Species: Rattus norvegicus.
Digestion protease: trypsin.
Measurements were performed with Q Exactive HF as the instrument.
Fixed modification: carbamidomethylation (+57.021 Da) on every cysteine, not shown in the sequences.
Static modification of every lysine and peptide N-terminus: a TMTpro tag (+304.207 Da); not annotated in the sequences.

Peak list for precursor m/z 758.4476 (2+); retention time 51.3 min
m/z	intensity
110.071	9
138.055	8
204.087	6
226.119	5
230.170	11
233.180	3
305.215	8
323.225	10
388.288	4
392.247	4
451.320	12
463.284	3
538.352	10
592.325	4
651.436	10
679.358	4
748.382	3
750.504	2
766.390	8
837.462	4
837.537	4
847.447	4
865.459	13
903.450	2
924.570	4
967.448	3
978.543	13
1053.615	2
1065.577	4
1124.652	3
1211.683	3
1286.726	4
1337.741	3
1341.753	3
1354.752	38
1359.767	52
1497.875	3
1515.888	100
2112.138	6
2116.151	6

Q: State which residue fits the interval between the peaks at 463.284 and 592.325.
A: The peaks are 129.041 apart, matching glutamate (E) with residue mass 129.043.

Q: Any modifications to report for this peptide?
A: No modifications to list.

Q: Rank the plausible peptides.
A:
* SAESSVISK (near certain, 99%)

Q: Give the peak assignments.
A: 1515.888 -> prec, 978.543 -> b7, 865.459 -> b6, 451.320 -> y1, 538.352 -> y2, 651.436 -> y3, 766.390 -> b5, 305.215 -> whole tag, 592.325 -> b3, 392.247 -> b1, 924.570 -> y6, 1065.577 -> b8, 679.358 -> b4, 847.447 -> b6-18, 837.537 -> y5, 837.462 -> a6, 463.284 -> b2, 748.382 -> b5-18, 1124.652 -> y8, 750.504 -> y4, 1053.615 -> y7